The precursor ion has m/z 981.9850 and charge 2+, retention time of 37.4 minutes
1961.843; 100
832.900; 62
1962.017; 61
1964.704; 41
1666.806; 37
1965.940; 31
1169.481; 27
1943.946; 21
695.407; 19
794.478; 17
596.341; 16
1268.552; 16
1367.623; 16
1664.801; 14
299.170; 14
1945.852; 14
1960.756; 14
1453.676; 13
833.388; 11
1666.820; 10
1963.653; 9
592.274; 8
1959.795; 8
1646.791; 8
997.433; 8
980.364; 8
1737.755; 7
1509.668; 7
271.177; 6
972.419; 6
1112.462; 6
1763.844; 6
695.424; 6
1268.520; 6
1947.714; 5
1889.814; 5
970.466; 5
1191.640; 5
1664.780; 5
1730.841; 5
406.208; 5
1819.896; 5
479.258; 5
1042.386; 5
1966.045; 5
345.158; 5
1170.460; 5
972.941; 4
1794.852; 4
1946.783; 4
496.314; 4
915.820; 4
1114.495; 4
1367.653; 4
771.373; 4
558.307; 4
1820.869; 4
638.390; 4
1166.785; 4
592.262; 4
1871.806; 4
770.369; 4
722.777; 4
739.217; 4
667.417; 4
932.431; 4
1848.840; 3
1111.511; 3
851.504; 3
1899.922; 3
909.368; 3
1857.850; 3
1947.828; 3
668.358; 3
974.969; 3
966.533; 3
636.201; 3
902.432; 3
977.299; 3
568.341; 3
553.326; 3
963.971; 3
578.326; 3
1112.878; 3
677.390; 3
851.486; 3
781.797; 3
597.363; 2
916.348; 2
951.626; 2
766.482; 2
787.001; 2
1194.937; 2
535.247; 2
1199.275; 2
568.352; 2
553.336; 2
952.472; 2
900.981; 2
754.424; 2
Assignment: AAGVPSIVVGDQNYGEGSSR, 99%
Mods: none | Share of listed intensity explained: 31% | Backbone bonds with an ion: 11 of 19 | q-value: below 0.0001 | Residues whose order the peaks leave open: P5-I7, Q12-Y14, G17-R20
Annotation: 406.208 y4, 535.247 y5, 592.274 y6, 997.433 y9, 1112.462 y10, 1169.481 y11, 1268.552 y12, 1367.623 y13, 1664.780 y16, 832.900 y16 2+, 1763.844 y17, 1820.869 y18, 299.170 b4, 596.341 b7, 695.407 b8, 794.478 b9, 851.504 b10, 966.533 b11, 1646.791 y16-H2O, 902.432 y18-NH3 2+, 578.326 b7-H2O, 677.390 b8-H2O, 271.177 a4, 667.417 a8, 766.482 a9, 496.314 internal PSIVV, 553.336 internal PSIVVG

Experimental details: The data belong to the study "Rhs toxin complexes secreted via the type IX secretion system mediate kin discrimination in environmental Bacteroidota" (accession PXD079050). The sample was sourced from Chryseobacterium nematophagum. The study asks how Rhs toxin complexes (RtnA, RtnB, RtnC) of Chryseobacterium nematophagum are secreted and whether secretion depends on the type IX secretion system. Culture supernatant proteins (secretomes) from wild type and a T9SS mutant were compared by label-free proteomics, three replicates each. The sample: material: culture supernatant (secreted proteins); time: overnight culture; extract: TCA precipitation. Digestion protease: trypsin. Tandem mass spectra were obtained on timsTOF HT.